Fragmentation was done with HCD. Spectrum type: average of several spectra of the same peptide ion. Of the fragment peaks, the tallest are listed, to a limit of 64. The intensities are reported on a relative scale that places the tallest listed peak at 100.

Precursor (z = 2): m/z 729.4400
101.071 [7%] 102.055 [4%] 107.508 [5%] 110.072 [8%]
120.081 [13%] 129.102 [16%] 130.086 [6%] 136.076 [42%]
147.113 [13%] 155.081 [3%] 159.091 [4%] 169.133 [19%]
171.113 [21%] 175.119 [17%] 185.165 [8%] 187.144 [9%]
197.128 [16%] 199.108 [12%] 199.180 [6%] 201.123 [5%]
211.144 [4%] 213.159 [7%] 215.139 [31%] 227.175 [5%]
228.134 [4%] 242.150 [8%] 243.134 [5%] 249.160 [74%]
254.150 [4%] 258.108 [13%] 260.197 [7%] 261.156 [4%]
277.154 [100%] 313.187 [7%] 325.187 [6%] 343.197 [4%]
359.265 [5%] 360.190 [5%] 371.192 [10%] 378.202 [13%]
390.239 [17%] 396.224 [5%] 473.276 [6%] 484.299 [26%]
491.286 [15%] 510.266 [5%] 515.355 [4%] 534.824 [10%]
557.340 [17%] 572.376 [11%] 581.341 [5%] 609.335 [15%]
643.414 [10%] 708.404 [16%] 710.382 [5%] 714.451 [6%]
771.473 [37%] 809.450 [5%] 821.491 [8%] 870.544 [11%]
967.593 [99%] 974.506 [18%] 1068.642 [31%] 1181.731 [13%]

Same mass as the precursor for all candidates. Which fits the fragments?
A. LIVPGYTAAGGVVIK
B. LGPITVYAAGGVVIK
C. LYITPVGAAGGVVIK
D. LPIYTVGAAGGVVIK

Answer: C

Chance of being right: 0.99
Fragment matches:
277.154 → b2
967.593 → y11
249.160 → a2
136.076 → imm. Y
771.473 → y9
215.139 → int(IT)
1068.642 → y12
484.299 → y11(2+)
171.113 → int(TP-28)
169.133 → int(PV-28)
390.239 → b3
129.102 → y1-18
197.128 → int(PV)
491.286 → b4
147.113 → y1
1181.731 → y13
378.202 → int(YIT)
199.108 → int(TP)
870.544 → y10
572.376 → y6
643.414 → y7
534.824 → y12(2+)
187.144 → int(IT-28)
185.165 → int(VI-28)
313.187 → int(GGVV)
260.197 → y2
213.159 → int(VI)
325.187 → int(PVGA)
130.086 → y1-17
473.276 → b4-18
714.451 → y8
360.190 → int(YIT-18)
359.265 → y3
396.224 → int(PVGAA)
254.150 → int(PVG)
515.355 → y5
228.134 → int(VGA)